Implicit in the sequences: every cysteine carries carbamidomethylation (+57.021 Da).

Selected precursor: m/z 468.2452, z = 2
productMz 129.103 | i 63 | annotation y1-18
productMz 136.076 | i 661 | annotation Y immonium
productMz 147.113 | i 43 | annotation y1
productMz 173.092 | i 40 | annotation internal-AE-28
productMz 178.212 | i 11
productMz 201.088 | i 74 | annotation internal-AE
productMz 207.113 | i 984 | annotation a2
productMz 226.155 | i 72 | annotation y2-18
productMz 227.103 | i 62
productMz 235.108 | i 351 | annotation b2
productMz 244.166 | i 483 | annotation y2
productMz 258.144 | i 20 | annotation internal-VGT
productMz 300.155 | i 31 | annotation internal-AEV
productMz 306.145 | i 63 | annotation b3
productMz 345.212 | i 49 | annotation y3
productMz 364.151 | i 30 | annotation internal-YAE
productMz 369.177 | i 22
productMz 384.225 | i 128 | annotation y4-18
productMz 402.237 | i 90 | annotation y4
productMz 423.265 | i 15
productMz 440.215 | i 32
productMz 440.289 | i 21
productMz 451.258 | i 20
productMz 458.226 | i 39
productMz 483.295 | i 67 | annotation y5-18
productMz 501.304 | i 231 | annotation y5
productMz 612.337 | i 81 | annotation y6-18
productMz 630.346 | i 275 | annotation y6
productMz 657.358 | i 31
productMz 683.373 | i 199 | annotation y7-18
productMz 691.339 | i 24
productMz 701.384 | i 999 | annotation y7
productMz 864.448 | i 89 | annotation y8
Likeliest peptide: AYAEVGTPK [0.99]
Precursor error: -0.2 ppm; Share of listed intensity explained: 95%; Bond coverage: 8 of 8; Observed mass: 934.476 Da; Order taken from the database: none

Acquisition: Species listed for the study: Spodoptera frugiperda and Trichoplusia ni. Sample details: strain: High Five; material: cells; extract: tryptic peptides, high pH reversed-phase prefractionated; method: MaxQuant Andromeda peak list, HCD FTMS. Digestion protease: trypsin. Peaks come from MaxQuant's processed lists, in which most multiply charged fragments are given as 1+.